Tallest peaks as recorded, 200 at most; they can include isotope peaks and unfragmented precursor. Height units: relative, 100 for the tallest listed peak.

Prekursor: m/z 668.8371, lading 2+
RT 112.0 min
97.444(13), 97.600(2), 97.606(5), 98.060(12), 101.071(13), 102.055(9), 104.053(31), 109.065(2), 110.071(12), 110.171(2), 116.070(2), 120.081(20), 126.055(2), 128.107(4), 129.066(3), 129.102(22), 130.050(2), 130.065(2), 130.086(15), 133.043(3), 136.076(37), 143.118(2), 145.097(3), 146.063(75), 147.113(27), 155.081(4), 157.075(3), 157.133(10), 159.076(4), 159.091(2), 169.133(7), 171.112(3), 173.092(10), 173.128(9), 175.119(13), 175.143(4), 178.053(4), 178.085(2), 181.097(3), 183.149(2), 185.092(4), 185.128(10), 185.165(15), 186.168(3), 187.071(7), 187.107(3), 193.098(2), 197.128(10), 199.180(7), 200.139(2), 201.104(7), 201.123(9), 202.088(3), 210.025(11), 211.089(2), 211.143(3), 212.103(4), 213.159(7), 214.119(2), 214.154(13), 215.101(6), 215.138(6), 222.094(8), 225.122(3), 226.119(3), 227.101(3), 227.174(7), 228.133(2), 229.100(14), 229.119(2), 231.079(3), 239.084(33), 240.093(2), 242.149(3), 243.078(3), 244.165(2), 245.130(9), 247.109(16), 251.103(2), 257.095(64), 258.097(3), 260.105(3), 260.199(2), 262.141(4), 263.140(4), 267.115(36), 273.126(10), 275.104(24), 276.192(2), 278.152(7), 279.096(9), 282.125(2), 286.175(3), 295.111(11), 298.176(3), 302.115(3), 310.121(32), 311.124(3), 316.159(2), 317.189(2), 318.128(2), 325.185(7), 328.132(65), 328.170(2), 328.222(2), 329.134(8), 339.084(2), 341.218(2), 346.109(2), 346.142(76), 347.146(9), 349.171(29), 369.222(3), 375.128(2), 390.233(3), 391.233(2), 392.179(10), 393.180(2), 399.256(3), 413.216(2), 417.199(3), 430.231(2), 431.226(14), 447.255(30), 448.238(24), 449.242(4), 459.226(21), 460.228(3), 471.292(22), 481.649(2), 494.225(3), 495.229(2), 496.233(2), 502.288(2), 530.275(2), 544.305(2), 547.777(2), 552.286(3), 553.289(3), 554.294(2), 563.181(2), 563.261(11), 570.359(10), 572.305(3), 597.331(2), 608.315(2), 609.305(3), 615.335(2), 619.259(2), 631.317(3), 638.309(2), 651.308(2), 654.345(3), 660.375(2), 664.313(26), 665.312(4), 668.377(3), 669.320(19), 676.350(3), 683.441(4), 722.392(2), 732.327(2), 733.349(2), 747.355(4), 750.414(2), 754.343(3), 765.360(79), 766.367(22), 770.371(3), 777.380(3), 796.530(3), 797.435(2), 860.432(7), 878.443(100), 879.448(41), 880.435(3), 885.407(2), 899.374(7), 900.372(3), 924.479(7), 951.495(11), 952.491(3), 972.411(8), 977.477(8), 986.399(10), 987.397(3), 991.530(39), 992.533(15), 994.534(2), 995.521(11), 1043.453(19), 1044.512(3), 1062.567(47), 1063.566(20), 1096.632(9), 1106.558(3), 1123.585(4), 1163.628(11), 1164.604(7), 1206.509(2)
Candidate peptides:
- [+26.0157]-M[+15.9949]TAILTTDVSDK (90%)
Modified residues: an acetaldehyde adduct on the N-terminus and oxidation on M1; Monoisotopic mass: 1335.6592 Da; Matched intensity: 54%; Bonds covered: 10 of 11; From protein: Ankyrin-2 (Ank2, Q8C8R3); Protein positions: 1484-1495; Precursor neutral mass: 1335.660 Da
Interpreted peaks:
- y1 +K, 147.113
- y2 +D, 262.141
- y3 +S, 349.171
- y4 +V, 448.238
- y5 +D, 563.261
- y6 +T, 664.313
- y7 +T, 765.360
- y8 +L, 878.443
- y9 +I, 991.530
- y10 +A, 1062.567
- b2 +[+26.0157]-M[+15.9949]T, 275.104
- b3 +A, 346.142
- b4 +I, 459.226
- b5 +L, 572.305
- y1-H2O, 129.102
- y1-NH3, 130.086
- y4-H2O, 430.231
- y7-H2O, 747.355
- y8-H2O, 860.432
- b2-H2O, 257.095
- b3-H2O, 328.132
- a1, 146.063
- a2, 247.109
- TA-CO internal, 145.097
- TA-H2O internal, 155.081
- AI-CO internal, 157.133
- TA internal, 173.092
- AI internal, 185.128
- VS internal, 187.107
- LT-H2O internal, 197.128
- IL-CO internal, 199.180
- DV internal, 215.101
- LT internal, 215.138
- IL internal, 227.174
- TAI internal, 286.175
- TTD internal, 318.128
- ILT internal, 328.222
- TAIL internal, 399.256
- TTDV internal, 417.199
- immonium M, 104.053
- b2-H2O 13C, 258.097
- b3-H2O 13C, 329.134
- b3 13C, 347.146
- y4 13C, 449.242
- b4 13C, 460.228
- y6 13C, 665.312
- y7 13C, 766.367
- y8 13C, 879.448
- y9 13C, 992.533
- y10 13C, 1063.566

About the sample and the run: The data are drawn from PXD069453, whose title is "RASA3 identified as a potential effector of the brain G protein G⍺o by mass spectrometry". The biological source of the sample is Mus musculus. Conditions of this sample: material: whole brain lysate immunoprecipitate; treatment: anti-Gαo IP, GDP; dose: 100 µM nucleotide; extract: gel plug in-gel tryptic digest. Digestion enzyme: trypsin. Instrument: Q Exactive Plus; fragmentation: HCD.